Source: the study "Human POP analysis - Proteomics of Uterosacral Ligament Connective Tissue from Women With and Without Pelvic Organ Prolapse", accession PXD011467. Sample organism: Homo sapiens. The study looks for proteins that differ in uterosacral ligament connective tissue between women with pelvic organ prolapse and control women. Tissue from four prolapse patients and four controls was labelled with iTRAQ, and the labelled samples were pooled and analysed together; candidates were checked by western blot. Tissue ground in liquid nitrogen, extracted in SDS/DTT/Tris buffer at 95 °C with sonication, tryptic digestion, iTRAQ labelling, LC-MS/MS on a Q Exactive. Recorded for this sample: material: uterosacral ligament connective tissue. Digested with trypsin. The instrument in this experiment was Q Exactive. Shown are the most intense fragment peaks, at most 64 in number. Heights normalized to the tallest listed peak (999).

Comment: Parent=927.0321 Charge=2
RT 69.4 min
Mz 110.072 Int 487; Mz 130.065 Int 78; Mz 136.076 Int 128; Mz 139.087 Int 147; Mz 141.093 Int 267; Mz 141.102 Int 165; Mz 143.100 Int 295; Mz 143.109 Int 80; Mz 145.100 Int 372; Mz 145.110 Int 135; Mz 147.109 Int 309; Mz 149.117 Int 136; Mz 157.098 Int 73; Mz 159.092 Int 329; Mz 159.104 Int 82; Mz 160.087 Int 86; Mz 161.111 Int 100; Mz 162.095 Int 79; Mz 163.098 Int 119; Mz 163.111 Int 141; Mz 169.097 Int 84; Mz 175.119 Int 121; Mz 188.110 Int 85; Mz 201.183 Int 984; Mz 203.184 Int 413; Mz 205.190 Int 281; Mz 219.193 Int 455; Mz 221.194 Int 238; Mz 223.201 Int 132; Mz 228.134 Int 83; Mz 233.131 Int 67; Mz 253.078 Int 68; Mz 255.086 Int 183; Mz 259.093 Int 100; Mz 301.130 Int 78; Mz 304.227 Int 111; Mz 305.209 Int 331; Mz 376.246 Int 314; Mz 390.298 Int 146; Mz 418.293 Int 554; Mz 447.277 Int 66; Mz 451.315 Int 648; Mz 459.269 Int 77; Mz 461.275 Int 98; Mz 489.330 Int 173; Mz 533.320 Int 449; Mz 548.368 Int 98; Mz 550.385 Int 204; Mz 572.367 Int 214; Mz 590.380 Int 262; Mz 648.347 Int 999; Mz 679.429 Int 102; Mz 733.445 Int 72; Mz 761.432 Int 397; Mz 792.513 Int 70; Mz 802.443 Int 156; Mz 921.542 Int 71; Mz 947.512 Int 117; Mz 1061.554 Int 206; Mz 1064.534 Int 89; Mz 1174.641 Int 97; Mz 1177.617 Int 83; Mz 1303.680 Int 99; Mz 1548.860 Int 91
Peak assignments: 451.315: y1 +K(+304.21), 550.385: y2 +V, 679.429: y3 +E, 792.513: y4 +L, 418.293: b1 +(+304.21)-I, 533.320: b2 +D, 648.347: b3 +D, 761.432: b4 +I, 947.512: b5 +W, 1061.554: b6 +N, 1174.641: b7 +L, 1303.680: b8 +E, 390.298: a1, 159.092: Imm-W
Candidate: (+304.21)-IDDIWNLEVK(+304.21)
Conf.: very strong, 99%
Lower-ranked matches: none
Molecular formula: C71[13C]14H137N19[15N]2O24 | Monoisotopic mass: 1852.0556 Da | Error: -3.2 ppm | Share of listed intensity explained: 33% | Cleavages seen: 9 of 9 | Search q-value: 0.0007 | From protein: Apolipoprotein B-100 (APOB, P04114) | Location: 3538-3547 | Organism: Homo sapiens | Precursor neutral mass: 1852.050 Da